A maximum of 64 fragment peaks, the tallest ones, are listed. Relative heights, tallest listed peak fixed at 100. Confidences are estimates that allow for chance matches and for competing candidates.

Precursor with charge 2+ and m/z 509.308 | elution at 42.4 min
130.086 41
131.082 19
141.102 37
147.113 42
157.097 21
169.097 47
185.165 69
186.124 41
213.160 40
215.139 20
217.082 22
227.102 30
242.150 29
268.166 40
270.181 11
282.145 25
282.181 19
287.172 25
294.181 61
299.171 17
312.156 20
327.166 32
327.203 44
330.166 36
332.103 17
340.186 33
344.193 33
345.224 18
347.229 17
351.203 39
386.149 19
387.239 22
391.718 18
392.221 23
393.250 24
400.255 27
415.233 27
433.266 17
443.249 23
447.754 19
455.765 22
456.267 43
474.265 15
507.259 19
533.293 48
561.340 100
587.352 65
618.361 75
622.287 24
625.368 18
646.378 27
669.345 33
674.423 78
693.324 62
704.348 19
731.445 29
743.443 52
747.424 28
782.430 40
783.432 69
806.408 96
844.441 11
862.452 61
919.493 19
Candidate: [+57.0215]-KTLNPLFK
Reliability: 0.70
Competing matches: K[+57.0215]TLNPLFK (0.20)
Localization is not certain.
Precursor neutral mass: 1016.601 Da
Matched peaks under the best match: 130.09 (y1-NH3), 147.11 (y1), 186.12 (b1), 287.17 (b2), 294.18 (y2), 400.26 (b3), 618.36 (y5), 731.45 (y6)

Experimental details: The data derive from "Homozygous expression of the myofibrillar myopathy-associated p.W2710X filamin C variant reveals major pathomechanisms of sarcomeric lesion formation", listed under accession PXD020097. Species of origin: Mus musculus. Conditions of this sample: material: soleus muscle fiber sarcoplasm, laser-microdissected; extract: tryptic digest. Proteins were proteolysed with trypsin. The instrument was Q Exactive.